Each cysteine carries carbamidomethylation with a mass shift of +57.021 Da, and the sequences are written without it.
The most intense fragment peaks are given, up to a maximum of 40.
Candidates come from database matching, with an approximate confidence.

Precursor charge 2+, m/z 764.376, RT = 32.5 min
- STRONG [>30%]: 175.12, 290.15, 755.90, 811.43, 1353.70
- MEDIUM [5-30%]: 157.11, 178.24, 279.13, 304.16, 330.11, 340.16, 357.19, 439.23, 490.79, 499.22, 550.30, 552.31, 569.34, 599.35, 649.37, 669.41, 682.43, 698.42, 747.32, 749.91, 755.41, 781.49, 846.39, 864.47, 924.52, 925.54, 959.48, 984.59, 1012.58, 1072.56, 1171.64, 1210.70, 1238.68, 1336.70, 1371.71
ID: QAM(ox)EQLPDGPVQAK (60%)
Precursor neutral mass: 1526.737 Da
Peaks accounted for: y6 at 599.35 | y8 at 811.43 | y9 at 924.52 | b3-NH3 at 330.11
Likely co-fragmented peptide: RAEVILVSGSPEDR (2+, m/z 764.41): y1 at 175.12 | y2 at 290.15 | b3 at 357.19 | b5 at 569.34 | b6 at 682.43 | b7 at 781.49 | y8 at 846.39 | b9 at 925.54 | y9 at 959.48 | b10 at 1012.58 | y10 at 1072.56 | y11 at 1171.64 | b12 at 1238.68 | b13 at 1353.70 | y13 at 1371.71

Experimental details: Species of origin: Moorella thermoacetica ATCC 39073. Recorded for this sample: strain: ATCC 39073. The protease used was trypsin. The spectra come from Orbitrap Fusion Lumos, and fragmentation was by HCD.